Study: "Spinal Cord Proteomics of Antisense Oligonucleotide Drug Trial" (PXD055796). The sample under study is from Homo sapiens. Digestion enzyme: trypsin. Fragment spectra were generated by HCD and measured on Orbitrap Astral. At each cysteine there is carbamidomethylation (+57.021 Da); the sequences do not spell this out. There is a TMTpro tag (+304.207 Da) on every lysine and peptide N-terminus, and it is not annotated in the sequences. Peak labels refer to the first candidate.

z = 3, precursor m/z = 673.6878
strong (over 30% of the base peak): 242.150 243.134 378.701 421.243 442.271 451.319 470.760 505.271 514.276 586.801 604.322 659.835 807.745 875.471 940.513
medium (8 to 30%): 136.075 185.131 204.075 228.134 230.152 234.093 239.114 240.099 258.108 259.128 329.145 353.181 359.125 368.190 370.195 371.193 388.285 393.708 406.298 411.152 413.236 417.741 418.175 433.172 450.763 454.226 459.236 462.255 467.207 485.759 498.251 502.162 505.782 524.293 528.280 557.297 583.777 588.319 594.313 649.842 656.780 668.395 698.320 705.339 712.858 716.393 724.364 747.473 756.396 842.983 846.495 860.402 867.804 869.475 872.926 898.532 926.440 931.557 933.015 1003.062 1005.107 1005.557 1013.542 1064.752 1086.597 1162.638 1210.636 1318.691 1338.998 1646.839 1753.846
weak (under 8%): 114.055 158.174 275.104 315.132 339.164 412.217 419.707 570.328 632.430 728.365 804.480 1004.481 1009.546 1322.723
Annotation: 514.28: b7++, 378.70: b4++, 470.76: b6++, 243.13: y2-NH3, 505.27: b7-H2O++, 586.80: b8-H2O++, 659.84: b9++, 940.51: b6, 442.27: b1, 242.15: y2-H2O, 724.36: b10++, 136.08: imm Y, 869.48: b5, 329.15: internal QEA, 371.19: y3-NH3, 756.40: b4, 570.33: b2, 1009.55: b7-H2O
Rank 1: HQADIASYQEAIQQL
Estimated confidence: 0.99
Modified residues: only the fixed ones
Formula: C82[13C]7H140N22[15N]2O29
Error: +1.1 ppm
Share of listed intensity explained: 36%
Backbone bonds with an ion: 8 of 14
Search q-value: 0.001
From protein: Neurofilament heavy polypeptide (NEFH, P12036)
Organism: Homo sapiens
Precursor neutral mass: 2018.042 Da
Order taken from the database: A3-D4, Y8-Q9, A11-L15